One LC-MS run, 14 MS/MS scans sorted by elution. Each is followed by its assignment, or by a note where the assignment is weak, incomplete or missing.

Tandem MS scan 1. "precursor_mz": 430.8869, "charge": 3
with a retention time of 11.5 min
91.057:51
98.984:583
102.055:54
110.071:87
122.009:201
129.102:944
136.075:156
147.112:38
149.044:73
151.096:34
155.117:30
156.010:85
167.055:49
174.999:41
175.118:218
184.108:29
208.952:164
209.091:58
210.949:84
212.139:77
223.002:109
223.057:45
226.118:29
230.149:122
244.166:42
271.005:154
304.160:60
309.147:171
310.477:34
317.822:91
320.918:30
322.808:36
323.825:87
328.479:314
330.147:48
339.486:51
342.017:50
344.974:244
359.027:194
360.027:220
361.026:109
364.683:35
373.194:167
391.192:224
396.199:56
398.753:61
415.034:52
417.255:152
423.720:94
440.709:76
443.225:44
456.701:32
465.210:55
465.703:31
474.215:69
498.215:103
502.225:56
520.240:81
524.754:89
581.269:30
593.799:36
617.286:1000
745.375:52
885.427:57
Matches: unidentified
Precursor neutral mass: 1289.639 Da

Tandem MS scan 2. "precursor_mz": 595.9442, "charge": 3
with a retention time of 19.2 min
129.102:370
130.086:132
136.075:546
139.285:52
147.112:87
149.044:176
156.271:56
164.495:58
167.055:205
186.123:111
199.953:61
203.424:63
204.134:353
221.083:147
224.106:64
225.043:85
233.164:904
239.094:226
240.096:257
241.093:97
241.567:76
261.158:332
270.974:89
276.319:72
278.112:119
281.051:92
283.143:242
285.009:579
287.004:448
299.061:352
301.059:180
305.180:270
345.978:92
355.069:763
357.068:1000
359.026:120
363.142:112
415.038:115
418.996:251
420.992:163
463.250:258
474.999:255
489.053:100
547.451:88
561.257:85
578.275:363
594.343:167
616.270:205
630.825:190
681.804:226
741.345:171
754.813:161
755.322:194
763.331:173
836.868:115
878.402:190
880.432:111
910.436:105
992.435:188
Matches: not identified
Precursor neutral mass: 1784.811 Da

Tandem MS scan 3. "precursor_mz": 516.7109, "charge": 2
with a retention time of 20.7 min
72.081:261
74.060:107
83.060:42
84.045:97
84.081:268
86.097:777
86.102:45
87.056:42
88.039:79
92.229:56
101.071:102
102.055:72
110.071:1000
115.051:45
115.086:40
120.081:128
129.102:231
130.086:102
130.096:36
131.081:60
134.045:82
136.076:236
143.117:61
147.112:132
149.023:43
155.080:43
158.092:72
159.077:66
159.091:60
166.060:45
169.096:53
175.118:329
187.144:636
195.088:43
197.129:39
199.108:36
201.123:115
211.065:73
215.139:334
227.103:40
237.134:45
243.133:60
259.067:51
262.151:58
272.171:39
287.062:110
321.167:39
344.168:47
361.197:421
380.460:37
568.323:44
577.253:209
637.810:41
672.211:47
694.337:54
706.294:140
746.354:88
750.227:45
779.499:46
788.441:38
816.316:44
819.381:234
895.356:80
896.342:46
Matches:
  HC[+45.9877]NGVDWR 0.90
Source protein: Eukaryotic translation initiation factor 3 subunit D (EIF3D, A0A8P0TLB0); Precursor neutral mass: 1031.407 Da
Ions assigned: 72.081 -> imm. V, 87.056 -> imm. N, 88.039 -> imm. D, 110.071 -> imm. H, 158.092 -> y1-NH3, 159.091 -> imm. W, 175.118 -> y1, 259.067 -> a2, 287.062 -> b2, 344.168 -> y2-NH3, 361.197 -> y2, 746.354 -> y6, 895.356 -> y7

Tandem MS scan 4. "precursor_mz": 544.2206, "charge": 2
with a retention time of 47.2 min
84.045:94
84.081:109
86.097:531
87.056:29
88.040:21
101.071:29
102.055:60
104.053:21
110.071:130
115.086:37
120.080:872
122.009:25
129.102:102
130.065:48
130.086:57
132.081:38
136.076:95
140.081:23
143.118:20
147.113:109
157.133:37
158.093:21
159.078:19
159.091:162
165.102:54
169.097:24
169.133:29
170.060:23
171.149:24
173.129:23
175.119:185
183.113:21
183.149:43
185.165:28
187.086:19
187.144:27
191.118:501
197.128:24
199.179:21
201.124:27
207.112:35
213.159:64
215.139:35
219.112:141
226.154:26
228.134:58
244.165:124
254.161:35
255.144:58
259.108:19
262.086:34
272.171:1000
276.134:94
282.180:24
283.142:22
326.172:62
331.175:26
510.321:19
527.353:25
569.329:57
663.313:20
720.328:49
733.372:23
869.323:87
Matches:
  AFC[+45.9877]GFEDPR 0.90
Source protein: Plectin (PLEC, A0A8P0N4L2); Precursor neutral mass: 1086.427 Da
Ions assigned: 84.045 -> imm. E-H2O, 88.040 -> imm. D, 102.055 -> imm. E, 120.080 -> imm. F, 158.093 -> y1-NH3, 175.119 -> y1, 191.118 -> a2, 219.112 -> b2, 254.161 -> y2-H2O, 255.144 -> y2-NH3, 272.171 -> y2, 663.313 -> y5, 720.328 -> y6, 869.323 -> y7

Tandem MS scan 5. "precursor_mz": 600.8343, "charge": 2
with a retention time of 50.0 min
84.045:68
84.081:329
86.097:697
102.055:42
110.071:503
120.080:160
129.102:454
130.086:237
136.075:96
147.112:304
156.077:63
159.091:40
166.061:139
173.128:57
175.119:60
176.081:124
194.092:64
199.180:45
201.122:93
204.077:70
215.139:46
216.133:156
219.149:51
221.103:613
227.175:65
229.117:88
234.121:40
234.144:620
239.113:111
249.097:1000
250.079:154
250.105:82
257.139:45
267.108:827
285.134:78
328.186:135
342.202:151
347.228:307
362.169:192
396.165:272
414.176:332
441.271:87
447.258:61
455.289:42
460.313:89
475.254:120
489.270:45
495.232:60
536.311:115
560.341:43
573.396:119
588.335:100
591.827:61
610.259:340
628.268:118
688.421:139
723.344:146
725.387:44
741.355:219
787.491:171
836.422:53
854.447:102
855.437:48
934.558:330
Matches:
  LTYIPEHISK 0.60
Precursor neutral mass: 1199.654 Da
Ions assigned: 84.045 -> imm. E-H2O, 84.081 -> imm. K-NH3, 86.097 -> imm. L/I, 102.055 -> imm. E, 110.071 -> imm. H, 129.102 -> y1-H2O, 130.086 -> y1-NH3, 136.075 -> imm. Y, 147.112 -> y1, 215.139 -> b2, 216.133 -> y2-H2O, 234.144 -> y2, 347.228 -> y3, 475.254 -> TYIP internal, 560.341 -> a5, 588.335 -> b5, 591.827 -> precursor-H2O 2+, 836.422 -> b7-H2O

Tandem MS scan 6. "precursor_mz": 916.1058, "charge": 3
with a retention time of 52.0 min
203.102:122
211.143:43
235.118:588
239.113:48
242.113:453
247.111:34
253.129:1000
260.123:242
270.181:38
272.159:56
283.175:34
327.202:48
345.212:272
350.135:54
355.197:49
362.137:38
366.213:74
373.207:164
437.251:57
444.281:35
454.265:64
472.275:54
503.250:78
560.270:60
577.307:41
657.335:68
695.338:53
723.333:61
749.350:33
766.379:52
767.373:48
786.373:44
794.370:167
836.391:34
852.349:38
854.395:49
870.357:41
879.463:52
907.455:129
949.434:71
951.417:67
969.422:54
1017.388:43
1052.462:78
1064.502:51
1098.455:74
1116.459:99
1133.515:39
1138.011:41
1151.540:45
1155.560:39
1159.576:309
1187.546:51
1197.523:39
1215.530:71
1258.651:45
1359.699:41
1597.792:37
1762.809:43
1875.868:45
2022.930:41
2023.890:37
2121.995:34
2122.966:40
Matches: unidentified
Precursor neutral mass: 2745.296 Da

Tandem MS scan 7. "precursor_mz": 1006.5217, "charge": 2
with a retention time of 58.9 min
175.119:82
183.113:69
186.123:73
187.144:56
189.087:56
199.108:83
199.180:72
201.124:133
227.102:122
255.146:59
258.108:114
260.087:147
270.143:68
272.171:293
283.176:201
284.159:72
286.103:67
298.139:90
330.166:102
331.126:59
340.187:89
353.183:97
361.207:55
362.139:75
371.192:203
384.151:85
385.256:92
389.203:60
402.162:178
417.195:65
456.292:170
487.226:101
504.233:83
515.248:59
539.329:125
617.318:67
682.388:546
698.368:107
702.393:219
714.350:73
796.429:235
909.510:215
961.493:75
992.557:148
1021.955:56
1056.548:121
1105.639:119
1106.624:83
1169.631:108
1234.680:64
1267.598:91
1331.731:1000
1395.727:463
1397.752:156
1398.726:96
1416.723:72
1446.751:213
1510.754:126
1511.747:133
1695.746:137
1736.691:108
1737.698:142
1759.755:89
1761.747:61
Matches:
  LSSTLDPELM[Oxidation]LNPEALPR 0.99
Mods: oxidation on M10; Mass error: -0.4 ppm; Share of listed intensity explained: 62%; Source protein: Golgin A3 (GOLGA3, A0A8C0PBI3); Precursor neutral mass: 2011.029 Da
Ions assigned: 175.119 -> y1, 183.113 -> b2-H2O, 201.124 -> b2, 255.146 -> y2-NH3, 270.143 -> b3-H2O, 272.171 -> y2, 298.139 -> PEA internal, 330.166 -> TLD internal, 340.187 -> PEL internal, 361.207 -> a4, 371.192 -> b4-H2O, 385.256 -> y3, 389.203 -> b4, 417.195 -> STLD internal, 456.292 -> y4, 617.318 -> b6, 682.388 -> y6, 698.368 -> y12 2+, 714.350 -> PELM[Oxidation]LN internal, 796.429 -> y7, 909.510 -> y8, 992.557 -> y9-CH4SO, 1056.548 -> y9, 1105.639 -> y10-CH4SO, 1169.631 -> y10, 1234.680 -> y11-CH4SO, 1331.731 -> y12-CH4SO, 1395.727 -> y12, 1446.751 -> y13-CH4SO, 1510.754 -> y13, 1511.747 -> y13 iso1

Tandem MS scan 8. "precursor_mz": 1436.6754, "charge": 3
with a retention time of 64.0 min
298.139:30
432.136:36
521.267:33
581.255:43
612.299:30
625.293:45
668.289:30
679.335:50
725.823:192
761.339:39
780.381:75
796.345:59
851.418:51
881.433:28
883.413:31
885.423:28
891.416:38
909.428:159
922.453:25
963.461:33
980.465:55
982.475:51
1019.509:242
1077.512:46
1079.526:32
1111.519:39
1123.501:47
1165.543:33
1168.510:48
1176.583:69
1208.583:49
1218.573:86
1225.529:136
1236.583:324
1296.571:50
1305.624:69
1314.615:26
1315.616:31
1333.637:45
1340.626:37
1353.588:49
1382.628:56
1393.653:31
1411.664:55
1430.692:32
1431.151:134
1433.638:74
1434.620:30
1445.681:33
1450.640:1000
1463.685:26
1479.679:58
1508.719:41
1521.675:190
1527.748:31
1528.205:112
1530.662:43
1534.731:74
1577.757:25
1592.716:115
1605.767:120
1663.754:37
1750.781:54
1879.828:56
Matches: no peptide assigned
Precursor neutral mass: 4307.004 Da

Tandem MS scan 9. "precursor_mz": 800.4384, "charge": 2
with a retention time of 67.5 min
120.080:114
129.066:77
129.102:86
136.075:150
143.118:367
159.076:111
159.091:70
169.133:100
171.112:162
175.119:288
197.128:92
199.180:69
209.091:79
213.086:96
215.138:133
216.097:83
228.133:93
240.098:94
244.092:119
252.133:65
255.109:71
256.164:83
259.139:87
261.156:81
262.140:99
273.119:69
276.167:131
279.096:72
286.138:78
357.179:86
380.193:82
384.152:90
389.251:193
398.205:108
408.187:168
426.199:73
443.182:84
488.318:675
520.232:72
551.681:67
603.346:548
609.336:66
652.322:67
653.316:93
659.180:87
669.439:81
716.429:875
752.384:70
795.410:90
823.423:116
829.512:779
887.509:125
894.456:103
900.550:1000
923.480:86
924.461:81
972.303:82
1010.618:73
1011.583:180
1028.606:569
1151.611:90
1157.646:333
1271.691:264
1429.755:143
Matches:
  GIGTNEQAIIDVLTR 0.99
Mods: none; Mass error: -0.3 ppm; Share of listed intensity explained: 68%; Precursor neutral mass: 1598.862 Da
Ions assigned: 143.118 -> a2, 159.076 -> GT internal, 171.112 -> b2, 175.119 -> y1, 197.128 -> LT-H2O internal, 215.138 -> LT internal, 216.097 -> TN internal, 228.133 -> b3, 244.092 -> NE internal, 255.109 -> GTN-H2O internal, 259.139 -> y2-NH3, 273.119 -> GTN internal, 276.167 -> y2, 389.251 -> y3, 426.199 -> b5-NH3, 488.318 -> y4, 603.346 -> y5, 716.429 -> y6, 829.512 -> y7, 900.550 -> y8, 1011.583 -> y9-NH3, 1028.606 -> y9, 1157.646 -> y10, 1271.691 -> y11, 1429.755 -> y13

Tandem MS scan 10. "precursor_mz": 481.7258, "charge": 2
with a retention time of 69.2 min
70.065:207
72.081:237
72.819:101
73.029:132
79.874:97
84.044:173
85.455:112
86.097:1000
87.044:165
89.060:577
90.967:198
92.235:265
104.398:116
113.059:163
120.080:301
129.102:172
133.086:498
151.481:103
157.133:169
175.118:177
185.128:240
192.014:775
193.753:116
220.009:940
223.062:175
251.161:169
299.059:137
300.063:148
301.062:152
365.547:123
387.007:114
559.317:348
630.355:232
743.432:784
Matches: unassigned
Precursor neutral mass: 961.437 Da

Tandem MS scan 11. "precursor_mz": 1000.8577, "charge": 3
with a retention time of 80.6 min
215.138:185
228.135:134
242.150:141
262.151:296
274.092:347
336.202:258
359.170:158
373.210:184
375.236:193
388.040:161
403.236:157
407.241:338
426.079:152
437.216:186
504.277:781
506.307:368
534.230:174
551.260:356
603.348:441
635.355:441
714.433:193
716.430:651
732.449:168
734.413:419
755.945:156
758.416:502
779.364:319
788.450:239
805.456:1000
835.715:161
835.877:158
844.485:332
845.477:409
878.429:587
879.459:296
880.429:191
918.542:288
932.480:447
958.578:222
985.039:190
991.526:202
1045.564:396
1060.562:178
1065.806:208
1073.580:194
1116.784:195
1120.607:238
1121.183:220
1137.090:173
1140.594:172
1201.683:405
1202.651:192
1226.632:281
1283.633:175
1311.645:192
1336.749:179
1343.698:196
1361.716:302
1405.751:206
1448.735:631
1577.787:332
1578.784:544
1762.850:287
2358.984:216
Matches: unknown
Precursor neutral mass: 2999.551 Da

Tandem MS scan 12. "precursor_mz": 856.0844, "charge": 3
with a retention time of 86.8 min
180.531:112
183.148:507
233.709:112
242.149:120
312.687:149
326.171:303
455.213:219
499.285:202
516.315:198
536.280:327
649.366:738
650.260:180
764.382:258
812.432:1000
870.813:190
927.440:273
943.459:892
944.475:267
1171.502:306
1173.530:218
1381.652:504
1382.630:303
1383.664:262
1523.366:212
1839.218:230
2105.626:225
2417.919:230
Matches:
  HGLEVIYMIEPIDEYC[+45.9877]VQQLK 0.90
Precursor neutral mass: 2565.231 Da
Ions assigned: 242.149 -> QL internal, 326.171 -> PID internal, 455.213 -> EPID internal, 499.285 -> y4-NH3, 516.315 -> y4, 536.280 -> b5, 649.366 -> b6, 764.382 -> y6, 812.432 -> b7, 927.440 -> y7, 943.459 -> b8, 1171.502 -> y9, 1381.652 -> y11

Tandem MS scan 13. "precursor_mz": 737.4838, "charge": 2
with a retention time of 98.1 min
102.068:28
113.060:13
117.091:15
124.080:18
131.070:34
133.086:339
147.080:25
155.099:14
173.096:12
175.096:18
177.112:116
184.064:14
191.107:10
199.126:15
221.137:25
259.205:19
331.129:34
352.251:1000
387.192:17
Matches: unknown
Precursor neutral mass: 1472.953 Da

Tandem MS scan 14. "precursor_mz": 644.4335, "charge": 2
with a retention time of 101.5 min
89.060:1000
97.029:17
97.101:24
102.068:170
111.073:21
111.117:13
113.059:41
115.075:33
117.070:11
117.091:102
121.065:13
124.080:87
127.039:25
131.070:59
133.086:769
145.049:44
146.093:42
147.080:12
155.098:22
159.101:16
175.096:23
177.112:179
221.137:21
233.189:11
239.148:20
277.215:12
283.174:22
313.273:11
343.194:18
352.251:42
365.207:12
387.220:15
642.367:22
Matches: unidentified
Precursor neutral mass: 1286.852 Da

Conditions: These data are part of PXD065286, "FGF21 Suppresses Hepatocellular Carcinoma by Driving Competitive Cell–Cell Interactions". Origin (species): Canis lupus familiaris. The study asks how oncogenic hepatocytes trigger cell competition through FGF21, and whether S-nitrosylation of ASK1 drives this. This proteomics run maps S-nitrosylated cysteines on FLAG-tagged canine ASK1 from MDCK cells after tetracycline-induced Scrib knockdown. Sample details: strain: MDCK; material: cells; genotype: FLAG-tagged ASK1 stable expression with tetracycline-inducible Scrib shRNA; extract: biotin switch, anti-FLAG immunoprecipitation of ASK1, trypsin digest. The proteins had been digested by trypsin. Mass spectrometer: Q Exactive.